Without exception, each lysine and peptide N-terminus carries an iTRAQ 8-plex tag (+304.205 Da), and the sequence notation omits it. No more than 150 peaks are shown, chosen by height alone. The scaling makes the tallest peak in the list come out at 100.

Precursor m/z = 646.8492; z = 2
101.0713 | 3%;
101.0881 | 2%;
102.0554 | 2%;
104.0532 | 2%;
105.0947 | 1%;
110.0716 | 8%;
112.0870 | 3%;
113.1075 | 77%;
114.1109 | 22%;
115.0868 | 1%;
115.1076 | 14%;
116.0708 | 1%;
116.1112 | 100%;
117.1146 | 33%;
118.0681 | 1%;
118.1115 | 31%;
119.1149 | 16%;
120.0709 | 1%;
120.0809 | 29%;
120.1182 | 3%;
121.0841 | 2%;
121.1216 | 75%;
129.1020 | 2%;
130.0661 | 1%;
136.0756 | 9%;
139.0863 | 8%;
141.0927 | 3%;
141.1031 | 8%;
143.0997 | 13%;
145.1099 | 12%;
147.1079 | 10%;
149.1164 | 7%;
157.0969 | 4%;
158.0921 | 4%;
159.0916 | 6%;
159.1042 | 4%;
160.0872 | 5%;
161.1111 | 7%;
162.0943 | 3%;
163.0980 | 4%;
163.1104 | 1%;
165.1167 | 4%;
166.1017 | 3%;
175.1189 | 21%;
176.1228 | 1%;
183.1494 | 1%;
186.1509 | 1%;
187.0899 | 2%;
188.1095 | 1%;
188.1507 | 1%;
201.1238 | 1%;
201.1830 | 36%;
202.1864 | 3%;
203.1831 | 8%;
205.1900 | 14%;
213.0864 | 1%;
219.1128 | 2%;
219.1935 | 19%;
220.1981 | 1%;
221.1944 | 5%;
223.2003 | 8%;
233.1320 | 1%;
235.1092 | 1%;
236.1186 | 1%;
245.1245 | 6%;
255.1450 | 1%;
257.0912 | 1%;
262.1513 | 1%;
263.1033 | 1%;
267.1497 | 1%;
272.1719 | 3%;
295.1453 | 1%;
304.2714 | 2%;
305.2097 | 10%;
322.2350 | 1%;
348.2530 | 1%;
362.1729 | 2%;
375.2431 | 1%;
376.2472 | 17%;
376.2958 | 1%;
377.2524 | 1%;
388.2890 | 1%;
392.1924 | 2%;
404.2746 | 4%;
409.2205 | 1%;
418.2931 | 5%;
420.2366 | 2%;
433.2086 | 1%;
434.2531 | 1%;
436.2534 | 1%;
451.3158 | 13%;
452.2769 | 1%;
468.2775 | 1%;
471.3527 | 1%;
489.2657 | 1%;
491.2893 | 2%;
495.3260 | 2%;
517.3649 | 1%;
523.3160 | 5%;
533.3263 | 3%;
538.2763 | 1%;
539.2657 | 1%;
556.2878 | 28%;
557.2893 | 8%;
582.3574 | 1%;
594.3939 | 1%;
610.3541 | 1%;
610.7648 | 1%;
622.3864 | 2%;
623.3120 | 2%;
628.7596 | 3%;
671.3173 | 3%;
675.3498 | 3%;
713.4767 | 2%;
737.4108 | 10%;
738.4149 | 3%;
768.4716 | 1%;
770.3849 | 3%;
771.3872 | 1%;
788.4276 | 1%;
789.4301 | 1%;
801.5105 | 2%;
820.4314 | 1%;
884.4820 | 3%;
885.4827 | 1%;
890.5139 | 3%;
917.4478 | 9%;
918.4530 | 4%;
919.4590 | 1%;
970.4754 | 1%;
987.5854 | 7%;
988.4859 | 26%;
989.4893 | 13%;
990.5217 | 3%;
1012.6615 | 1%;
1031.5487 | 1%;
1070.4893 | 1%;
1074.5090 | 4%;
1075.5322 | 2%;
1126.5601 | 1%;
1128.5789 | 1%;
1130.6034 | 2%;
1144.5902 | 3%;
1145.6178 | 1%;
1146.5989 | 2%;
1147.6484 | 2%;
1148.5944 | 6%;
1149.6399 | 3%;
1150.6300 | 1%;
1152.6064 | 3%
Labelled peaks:
- tag reporter, 116.11
- tag reporter, 113.11
- tag reporter, 121.12
- tag reporter, 117.11
- tag reporter, 118.11
- y(4), 556.29
- tag reporter, 114.11
- y(1), 175.12
- b(1), 376.25
- tag reporter, 119.11
- tag reporter, 115.11
- b(4), 737.41
- y(7), 917.45
- y(4) isotope, 557.29
- y(2)-NH3, 245.12
- b(2), 523.32
- y(1)-NH3, 158.09
- y(7) isotope, 918.45
- y(5), 671.32
- y(6), 770.38
- imm(R-NH3), 112.09
- b(4) isotope, 738.41
- b(5), 884.48
- tag reporter, 120.12
- b(3), 622.39
- y(3)-NH3, 392.19
- int FVD, 362.17
- a(2), 495.33
- y(2), 262.15
- a(1), 348.25
- y(6) isotope, 771.39
- b(1) isotope, 377.25
- y(1) isotope, 176.12
- y(4)-NH3, 539.27
- y(3), 409.22
- b(6), 1031.55
- b(5) isotope, 885.48
- y(4)-H2O, 538.28
- a(3), 594.39
- y(7) 2nd isotope, 919.46
Proposed sequence: AFVDFFSR (very strong)
Elemental formula: C55[13C]7H89N14[15N]O15; Explained intensity: 54%

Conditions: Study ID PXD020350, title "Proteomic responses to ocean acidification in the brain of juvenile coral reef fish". Sampled organism(s): Acanthochromis polyacanthus. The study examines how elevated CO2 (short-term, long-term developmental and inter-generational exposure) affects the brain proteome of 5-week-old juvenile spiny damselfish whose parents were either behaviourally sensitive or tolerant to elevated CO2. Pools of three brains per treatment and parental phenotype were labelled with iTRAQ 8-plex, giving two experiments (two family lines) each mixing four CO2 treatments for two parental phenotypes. Enzymatic digestion was performed using trypsin. Instrument: Q Exactive HF.